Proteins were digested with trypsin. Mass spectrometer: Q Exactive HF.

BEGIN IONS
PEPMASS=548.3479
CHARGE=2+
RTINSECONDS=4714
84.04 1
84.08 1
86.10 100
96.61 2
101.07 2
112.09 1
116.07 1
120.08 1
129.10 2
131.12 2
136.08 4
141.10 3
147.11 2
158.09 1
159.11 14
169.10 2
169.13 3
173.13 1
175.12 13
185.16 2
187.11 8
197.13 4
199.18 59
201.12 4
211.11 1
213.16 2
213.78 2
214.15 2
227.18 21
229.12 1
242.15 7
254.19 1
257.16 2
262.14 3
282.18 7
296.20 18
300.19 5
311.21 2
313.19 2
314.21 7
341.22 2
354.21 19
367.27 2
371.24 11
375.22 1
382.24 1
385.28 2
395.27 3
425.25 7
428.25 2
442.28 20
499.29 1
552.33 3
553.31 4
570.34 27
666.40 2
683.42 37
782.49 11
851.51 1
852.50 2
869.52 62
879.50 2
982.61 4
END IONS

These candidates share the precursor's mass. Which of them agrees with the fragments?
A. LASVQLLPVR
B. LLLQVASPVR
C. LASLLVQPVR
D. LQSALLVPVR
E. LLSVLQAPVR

E: LLSVLQAPVR. Matches (b and y ions) = 4 for A, 5 for B, 3 for C, 4 for D and 10 for E.

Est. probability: 99%
Ions assigned:
* 86.10 = imm. L/I
* 869.52 = y8
* 199.18 = a2
* 683.42 = y6
* 570.34 = y5
* 227.18 = b2
* 442.28 = y4
* 354.21 = y3-NH3
* 296.20 = b3-H2O
* 159.11 = internal SV-CO
* 175.12 = y1
* 782.49 = y7
* 371.24 = y3
* 187.11 = internal SV
* 425.25 = y4-NH3
* 282.18 = internal LSV-H2O
* 314.21 = b3
* 242.15 = internal LQ
* 300.19 = internal LSV
* 982.61 = y9
* 197.13 = internal PV
* 201.12 = internal LS
* 553.31 = y5-NH3
* 395.27 = b4-H2O
* 169.13 = internal PV-CO
* 141.10 = internal AP-CO
* 313.19 = internal LQA
* 257.16 = y2-NH3
* 169.10 = internal AP
* 213.16 = internal VL
* 101.07 = imm. Q
* 428.25 = internal SVLQ
* 214.15 = internal LQ-CO
* 852.50 = y8-NH3
* 341.22 = internal VLQ
* 666.40 = y6-NH3
* 185.16 = internal VL-CO
* 173.13 = internal LS-CO
* 158.09 = y1-NH3
* 84.04 = imm. Q-NH3
* 112.09 = imm. R-NH3
* 851.51 = y8-H2O